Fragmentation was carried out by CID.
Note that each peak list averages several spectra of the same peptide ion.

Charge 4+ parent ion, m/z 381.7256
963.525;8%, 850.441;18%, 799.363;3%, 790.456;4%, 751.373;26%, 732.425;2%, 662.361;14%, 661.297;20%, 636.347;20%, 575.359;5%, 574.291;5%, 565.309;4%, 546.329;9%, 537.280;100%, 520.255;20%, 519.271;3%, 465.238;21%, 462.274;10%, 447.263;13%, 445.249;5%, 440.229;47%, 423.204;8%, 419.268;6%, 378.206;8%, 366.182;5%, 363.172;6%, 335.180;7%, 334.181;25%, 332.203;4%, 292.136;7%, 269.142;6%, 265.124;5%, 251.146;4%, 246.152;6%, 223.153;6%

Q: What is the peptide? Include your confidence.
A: VKPVHIVDVPGHAR
ID confidence: 99%

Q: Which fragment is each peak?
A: y5 (537.280); y4 (440.229); y7 (751.373); int PVH (334.181); int HIVD (465.238); y6 (636.347); y5-NH3 (520.255); y8 (850.441); int PVHI (447.263); int KPVH (462.274); int PVHIV (546.329); y9 (963.525); y4-NH3 (423.204); int PGH (292.136); int PVH isotope (335.180); int HI-CO (223.153); int PGHA (363.172); y5++ (269.142); y2 (246.152); y3-NH3 (366.182); int HI (251.146)

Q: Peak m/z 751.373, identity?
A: The peak at m/z 751.373 comes from y7, that is, the last 7 residues (DVPGHAR), charge 1+.

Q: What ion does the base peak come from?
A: The peak at m/z 537.280 belongs to y5, i.e. the last 5 residues (PGHAR), charge 1+.

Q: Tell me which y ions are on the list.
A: y2, y4, y5, y6, y7, y8 and y9.